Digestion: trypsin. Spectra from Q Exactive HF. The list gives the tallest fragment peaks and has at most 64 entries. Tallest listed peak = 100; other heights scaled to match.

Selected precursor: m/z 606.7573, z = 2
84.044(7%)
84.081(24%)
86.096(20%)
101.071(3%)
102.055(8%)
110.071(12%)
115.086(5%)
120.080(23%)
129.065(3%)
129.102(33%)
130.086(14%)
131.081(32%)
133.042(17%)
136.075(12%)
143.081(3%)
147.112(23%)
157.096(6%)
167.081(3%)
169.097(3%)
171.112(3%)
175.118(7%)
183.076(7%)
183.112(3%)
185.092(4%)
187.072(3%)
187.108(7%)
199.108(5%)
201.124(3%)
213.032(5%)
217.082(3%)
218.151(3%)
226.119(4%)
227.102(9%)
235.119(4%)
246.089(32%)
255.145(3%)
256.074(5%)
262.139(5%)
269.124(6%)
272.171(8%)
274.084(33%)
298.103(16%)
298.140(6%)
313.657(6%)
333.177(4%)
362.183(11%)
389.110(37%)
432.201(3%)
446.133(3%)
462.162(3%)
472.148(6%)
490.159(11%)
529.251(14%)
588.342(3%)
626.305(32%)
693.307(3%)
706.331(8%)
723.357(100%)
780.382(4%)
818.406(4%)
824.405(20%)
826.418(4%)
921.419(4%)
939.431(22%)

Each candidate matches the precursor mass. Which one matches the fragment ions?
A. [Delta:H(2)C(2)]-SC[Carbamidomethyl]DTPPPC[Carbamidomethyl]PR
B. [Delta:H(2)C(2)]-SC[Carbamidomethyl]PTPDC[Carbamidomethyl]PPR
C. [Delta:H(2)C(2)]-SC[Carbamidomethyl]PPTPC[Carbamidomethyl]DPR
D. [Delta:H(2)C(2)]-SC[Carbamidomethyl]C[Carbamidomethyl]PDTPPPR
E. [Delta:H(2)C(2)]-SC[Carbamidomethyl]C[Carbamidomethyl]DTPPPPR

Selected: A, [Delta:H(2)C(2)]-SC[Carbamidomethyl]DTPPPC[Carbamidomethyl]PR. Matched b and y fragment ions: 13 for A, 5 for B, 4 for C, 4 for D and 4 for E.

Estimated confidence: 0.90
Interpreted peaks:
- y1, 175.118
- y2, 272.171
- y3, 432.201
- y4, 529.251
- y5, 626.305
- y5++, 313.657
- y6, 723.357
- y6++, 362.183
- y7, 824.405
- y8, 939.431
- b2, 274.084
- b3, 389.110
- b4, 490.159
- y2-NH3, 255.145
- y6-NH3, 706.331
- y8-H2O, 921.419
- b2-H2O, 256.074
- b4-H2O, 472.148
- a2, 246.089
- a4, 462.162
- int(TP-CO), 171.112
- int(TP), 199.108
- int(DT), 217.082
- immonium C(cam), 133.042